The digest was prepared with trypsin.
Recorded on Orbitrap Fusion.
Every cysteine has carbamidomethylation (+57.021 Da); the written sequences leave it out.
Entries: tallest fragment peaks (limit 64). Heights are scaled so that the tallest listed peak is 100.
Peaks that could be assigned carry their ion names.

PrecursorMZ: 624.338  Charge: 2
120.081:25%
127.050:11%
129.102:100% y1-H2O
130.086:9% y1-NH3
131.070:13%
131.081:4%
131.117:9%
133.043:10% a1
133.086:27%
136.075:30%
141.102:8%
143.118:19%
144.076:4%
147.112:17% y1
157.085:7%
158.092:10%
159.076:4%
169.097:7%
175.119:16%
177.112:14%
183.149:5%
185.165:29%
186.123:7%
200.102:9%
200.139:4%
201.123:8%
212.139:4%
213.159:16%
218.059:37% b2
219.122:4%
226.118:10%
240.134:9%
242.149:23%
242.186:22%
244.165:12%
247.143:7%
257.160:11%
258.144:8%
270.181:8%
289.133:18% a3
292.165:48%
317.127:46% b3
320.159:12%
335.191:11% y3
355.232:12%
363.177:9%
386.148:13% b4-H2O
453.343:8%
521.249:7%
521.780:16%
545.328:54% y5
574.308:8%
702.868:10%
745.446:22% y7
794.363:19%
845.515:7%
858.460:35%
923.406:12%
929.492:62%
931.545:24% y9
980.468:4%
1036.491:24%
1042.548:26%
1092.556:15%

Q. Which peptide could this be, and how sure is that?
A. CGVSVSIPISTK
Conf.: 99%
Could also be: nothing close

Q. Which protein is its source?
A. Non-specific lipid-transfer protein (ltp9.5, Q5NE33), residues 97 to 108.

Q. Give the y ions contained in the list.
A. y1, y3, y5, y7 and y9.